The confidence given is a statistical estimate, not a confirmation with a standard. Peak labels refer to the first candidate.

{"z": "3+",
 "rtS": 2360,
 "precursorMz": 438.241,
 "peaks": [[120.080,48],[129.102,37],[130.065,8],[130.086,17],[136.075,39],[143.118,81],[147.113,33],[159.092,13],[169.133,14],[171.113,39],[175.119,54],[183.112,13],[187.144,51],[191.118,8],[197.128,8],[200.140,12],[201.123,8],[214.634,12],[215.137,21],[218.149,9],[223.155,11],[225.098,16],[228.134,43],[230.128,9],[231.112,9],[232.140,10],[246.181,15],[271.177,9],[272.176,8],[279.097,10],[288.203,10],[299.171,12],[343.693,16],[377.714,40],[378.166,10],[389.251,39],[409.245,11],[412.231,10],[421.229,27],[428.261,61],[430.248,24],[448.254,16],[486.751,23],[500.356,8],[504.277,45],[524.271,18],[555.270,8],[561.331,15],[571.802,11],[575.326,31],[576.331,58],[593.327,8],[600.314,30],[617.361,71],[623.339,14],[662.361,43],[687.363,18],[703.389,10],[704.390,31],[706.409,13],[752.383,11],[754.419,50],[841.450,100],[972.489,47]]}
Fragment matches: 175.12: y1, 288.20: y2, 389.25: y3, 504.28: y4, 617.36: y5, 754.42: y6, 377.71: y6++, 841.45: y7, 421.23: y7++, 972.49: y8, 486.75: y8++, 571.80: y10++, 600.31: y11++, 171.11: b2, 228.13: b3, 271.18: y2-NH3, 143.12: a2, 200.14: a3, 187.14: int TI-CO, 197.13: int TI-H2O, 215.14: int TI, 225.10: int SH
Peptide call: LGGLMSHIDTIR
Confidence in the match: 0.99
Theoretical neutral mass: 1311.6969 Da
Share of listed intensity explained: 51%
Bonds covered: 11 of 11
Precursor neutral mass: 1311.701 Da

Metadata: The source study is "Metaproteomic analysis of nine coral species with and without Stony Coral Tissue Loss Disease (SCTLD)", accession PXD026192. Sample conditions: organism: Dichocoenia stokesii; material: coral nubbin (tissue with skeleton). The protease used was trypsin. These spectra were measured on Orbitrap Fusion Lumos.